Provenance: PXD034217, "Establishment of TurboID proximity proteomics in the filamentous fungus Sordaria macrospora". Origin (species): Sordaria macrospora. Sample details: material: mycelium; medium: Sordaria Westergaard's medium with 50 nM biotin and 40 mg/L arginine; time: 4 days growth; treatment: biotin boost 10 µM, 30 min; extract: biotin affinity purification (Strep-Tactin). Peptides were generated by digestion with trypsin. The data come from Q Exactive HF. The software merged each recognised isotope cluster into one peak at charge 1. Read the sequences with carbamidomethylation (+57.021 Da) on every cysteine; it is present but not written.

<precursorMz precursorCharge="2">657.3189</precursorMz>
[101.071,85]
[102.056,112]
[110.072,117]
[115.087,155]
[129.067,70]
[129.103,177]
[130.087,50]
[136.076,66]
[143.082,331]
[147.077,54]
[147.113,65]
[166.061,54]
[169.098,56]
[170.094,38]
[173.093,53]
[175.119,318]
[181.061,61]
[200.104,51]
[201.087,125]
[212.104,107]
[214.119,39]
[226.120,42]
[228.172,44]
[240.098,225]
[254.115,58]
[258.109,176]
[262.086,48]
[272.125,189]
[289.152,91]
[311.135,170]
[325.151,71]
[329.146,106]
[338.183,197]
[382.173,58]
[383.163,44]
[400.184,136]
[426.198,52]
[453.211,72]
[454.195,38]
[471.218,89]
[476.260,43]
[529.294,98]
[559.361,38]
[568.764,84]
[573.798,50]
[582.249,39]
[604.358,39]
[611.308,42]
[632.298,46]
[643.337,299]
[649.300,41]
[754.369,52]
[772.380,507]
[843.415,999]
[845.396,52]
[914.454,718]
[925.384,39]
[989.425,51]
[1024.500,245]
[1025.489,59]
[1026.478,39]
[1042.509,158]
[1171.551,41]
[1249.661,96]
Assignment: AAEQAAENK(+226.08)R
Chance of being right: 0.90
Formula: C53H88N18O19S
Backbone bonds with an ion: 8 of 9
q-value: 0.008
Protein match: Glutamate synthase [NADH] (SMACR_02431, A0A8S8ZNE8)
Taxon: Sordaria macrospora
Order not fixed by the main ion series: none
Interpreted peaks:
Q immonium: 101.07
E immonium: 102.06
a2: 115.09
b2: 143.08
int(AE-CO): 173.09
y1: 175.12
int(QA): 200.10
int(AE): 201.09
int(EQ-H2O): 240.10
b3-H2O: 254.12
int(EQ): 258.11
b3: 272.13
int(AEQ-H2O): 311.14
int(AEQ): 329.15
b4-H2O: 382.17
b4: 400.18
b5-H2O: 453.21
b5-NH3: 454.20
b5: 471.22
y2: 529.29
y3: 643.34
y4-H2O: 754.37
y4: 772.38
y5: 843.42
y6: 914.45
y7-H2O: 1024.50
y7-NH3: 1025.49
y7: 1042.51
y8: 1171.55